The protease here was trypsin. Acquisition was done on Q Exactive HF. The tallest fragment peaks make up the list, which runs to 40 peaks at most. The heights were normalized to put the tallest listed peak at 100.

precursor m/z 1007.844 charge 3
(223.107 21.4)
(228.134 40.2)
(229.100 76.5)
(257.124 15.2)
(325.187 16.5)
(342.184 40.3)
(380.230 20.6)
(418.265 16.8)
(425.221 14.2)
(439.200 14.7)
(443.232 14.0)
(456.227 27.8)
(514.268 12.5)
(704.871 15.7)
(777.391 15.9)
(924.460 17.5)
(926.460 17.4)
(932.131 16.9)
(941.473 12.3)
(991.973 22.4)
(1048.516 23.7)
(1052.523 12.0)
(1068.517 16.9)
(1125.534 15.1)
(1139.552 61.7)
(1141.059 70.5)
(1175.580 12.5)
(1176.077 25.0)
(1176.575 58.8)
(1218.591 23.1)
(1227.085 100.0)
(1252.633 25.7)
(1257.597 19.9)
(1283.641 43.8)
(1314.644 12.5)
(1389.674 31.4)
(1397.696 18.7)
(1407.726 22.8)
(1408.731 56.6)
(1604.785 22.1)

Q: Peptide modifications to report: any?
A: Yes, this peptide carries carbamidomethylation on C21.

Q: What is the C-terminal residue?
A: K, that is, lysine.

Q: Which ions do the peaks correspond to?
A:
  418.27 y4
  777.39 y7 +C(+57.02)AQ
  924.46 y8 +F
  1052.52 y9 +Q
  1139.55 y10 +S
  1252.63 y11 +I
  1604.79 y14 +SQH
  991.97 y17++ +NTY
  1048.52 y18++ +I
  1141.06 y20++ +GQ
  1176.58 y21++ +A
  1227.09 y22++ +T
  1283.64 y23++ +I
  1397.70 y25++ +PM
  932.13 y25+++
  228.13 b2 +LN
  325.19 b3 +P
  456.23 b4 +M
  1218.59 y22-NH3++
  439.20 b4-NH3
  229.10 int PM
  257.12 int AGQ
  342.18 int PMI
  443.23 int PMIT
  514.27 int PMITA

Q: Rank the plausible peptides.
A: LNPMITAGQINTYSQHISQFC(+57.02)AQSLAK (90%)